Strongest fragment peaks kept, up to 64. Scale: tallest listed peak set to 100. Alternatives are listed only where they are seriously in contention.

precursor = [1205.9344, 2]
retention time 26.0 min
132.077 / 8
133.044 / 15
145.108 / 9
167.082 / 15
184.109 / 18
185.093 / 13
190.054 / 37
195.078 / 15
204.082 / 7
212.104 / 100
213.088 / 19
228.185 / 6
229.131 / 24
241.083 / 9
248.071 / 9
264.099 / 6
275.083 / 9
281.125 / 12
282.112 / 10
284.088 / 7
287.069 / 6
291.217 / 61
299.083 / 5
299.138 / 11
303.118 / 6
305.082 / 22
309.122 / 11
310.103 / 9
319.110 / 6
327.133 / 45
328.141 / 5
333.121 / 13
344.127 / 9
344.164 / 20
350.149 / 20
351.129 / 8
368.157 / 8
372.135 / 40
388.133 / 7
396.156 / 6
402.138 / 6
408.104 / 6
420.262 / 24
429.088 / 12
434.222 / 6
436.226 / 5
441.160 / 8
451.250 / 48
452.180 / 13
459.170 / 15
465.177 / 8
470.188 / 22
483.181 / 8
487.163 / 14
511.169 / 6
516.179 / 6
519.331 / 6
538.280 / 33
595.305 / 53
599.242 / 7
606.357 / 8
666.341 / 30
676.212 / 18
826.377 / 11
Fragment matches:
291.217: y1+
451.250: y2+
538.280: y3+
595.305: y4+
666.341: y5+
826.377: y6+
190.054: b1+
305.082: b2+
402.138: b3+
516.179: b4+
676.212: b5+
434.222: y2-NH3+
241.083: b2-CH4SO+
287.069: b2-H2O+
452.180: b4-CH4SO+
319.110: internal-SC(+57.02)A
327.133: internal-DPN
372.135: internal-PNC(+57.02)
408.104: internal-C(+57.02)SC(+57.02)
459.170: internal-PNC(+57.02)S
487.163: internal-DPNC(+57.02)
133.044: imm. C(cam)
Top candidate: (+42.01)-M(+15.99)DPNC(+57.02)SC(+57.02)AAGDSC(+57.02)TC(+57.02)AGSC(+57.02)K(+144.10)
Conf.: 99%
Mods: acetylation on the N-terminus, oxidation on M1, carbamidomethylation on C5, carbamidomethylation on C7, carbamidomethylation on C13, carbamidomethylation on C15, carbamidomethylation on C19 and an iTRAQ 4-plex tag on K20; Molecular formula: C85[13C]3H143N28[15N]O38S6; Monoisotopic mass: 2409.8544 Da; Error: -0.1 ppm; Explained intensity: 48%; Backbone bonds with an ion: 11 of 19; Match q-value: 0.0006; Protein match: Metallothionein-2 (MT2A, P02795); Protein positions: 1-20; Taxon: Homo sapiens; Measured neutral mass: 2409.854 Da; Residues whose order the peaks leave open: S6-T14

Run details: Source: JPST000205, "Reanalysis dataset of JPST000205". The sample was taken from Homo sapiens. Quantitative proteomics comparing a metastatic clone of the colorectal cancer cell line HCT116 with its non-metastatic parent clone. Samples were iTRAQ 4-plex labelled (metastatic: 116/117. Conditions of this sample: strain: HCT116; material: cells; health: colorectal cancer; itraq mix: metastatic clone (116, 117) vs non-metastatic parent clone (114, 115). For digestion, trypsin was used. MS used: LTQ Orbitrap Velos.